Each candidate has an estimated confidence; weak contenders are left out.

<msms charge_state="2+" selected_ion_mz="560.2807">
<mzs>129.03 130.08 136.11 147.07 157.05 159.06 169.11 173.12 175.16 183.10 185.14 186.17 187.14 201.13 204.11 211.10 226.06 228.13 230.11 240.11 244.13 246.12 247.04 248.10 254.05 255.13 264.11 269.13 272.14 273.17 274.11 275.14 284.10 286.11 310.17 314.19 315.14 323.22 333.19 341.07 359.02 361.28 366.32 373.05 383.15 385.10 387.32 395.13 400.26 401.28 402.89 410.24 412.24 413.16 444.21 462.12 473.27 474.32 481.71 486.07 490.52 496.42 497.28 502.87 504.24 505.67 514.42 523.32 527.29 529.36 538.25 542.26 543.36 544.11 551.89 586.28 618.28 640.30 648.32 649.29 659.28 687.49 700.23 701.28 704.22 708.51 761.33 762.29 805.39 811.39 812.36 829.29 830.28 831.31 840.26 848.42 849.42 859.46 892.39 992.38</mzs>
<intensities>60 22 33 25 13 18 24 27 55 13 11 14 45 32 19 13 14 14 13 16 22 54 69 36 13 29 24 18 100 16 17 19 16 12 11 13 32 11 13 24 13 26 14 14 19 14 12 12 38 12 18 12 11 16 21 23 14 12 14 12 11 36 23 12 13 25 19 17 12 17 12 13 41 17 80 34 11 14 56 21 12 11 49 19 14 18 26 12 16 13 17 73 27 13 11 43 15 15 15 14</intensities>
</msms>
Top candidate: GDVSISVEEGK
Confidence: 90%
Alternative assignments: QVSPVAS[+79.9663]VPR (confidence 5%)
Mods: none; Molecular formula: C46H78N12O20; Theoretical neutral mass: 1118.5455 Da; Share of listed intensity explained: 26%; Measured neutral mass: 1118.547 Da; Residues whose order the peaks leave open: G1-D2, S6-V7
Peaks accounted for (top candidate): y(1)-18 at 129.03, y(1) at 147.07, b(2) at 173.12, y(2)-18 at 186.17, y(2)-17 at 187.14, y(2) at 204.11, a(3) at 244.13, b(3)-18 at 254.05, b(3) at 272.14, y(3) at 333.19, b(4)-18 at 341.07, y(4)-18 or a(5) at 444.21, y(4) at 462.12, b(7)-18 at 640.30, y(6) at 648.32, y(6) M+1 at 649.29, y(7) at 761.33, y(7) M+1 at 762.29, y(8) at 848.42, y(8) M+1 at 849.42

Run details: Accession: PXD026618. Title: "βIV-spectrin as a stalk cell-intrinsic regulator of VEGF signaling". Sampled organism(s): Mus musculus. Conditions of this sample: material: endothelial cells. MS/MS acquired on Orbitrap Fusion Lumos. Fragments were measured at unit resolution, so match them within 0.5 m/z.